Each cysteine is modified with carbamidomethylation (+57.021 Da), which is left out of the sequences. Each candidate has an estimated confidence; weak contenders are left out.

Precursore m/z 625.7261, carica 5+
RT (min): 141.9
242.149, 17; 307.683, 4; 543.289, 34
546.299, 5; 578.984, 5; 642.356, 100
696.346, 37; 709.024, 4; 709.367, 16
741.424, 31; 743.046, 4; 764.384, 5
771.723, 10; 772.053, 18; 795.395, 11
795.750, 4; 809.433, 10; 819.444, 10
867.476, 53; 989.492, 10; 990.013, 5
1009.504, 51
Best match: TVRGEVVASTFDEPPTRHVQVAEMVIEK
Conf.: 90%
Precursor error: -2.6 ppm
Bonds covered: 9 of 27
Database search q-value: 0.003
Source protein: Transcription termination factor Rho (rho, Q88CG7)
Neutral mass: 3123.594 Da
Residues the ladder does not order: T1-E5, S9-T10, D12-E13, P15-V21, A22-K28
Ion assignments: 543.289 = b5 | 546.299 = y14^3+ | 642.356 = b6 | 696.346 = b13^2+ | 709.024 = y18^3+ | 741.424 = b7 | 771.723 = y20^3+ | 772.053 = y20^3+ 13C | 795.395 = y21^3+ | 819.444 = y7 | 867.476 = y15^2+ | 989.492 = y17^2+

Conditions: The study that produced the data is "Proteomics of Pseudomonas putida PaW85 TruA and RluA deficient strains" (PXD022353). The biological source of the sample is Pseudomonas putida KT2440. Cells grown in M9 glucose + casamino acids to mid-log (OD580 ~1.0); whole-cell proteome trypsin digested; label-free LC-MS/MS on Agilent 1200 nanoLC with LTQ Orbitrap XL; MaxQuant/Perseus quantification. Proteolysis: trypsin. Instrument: LTQ Orbitrap XL.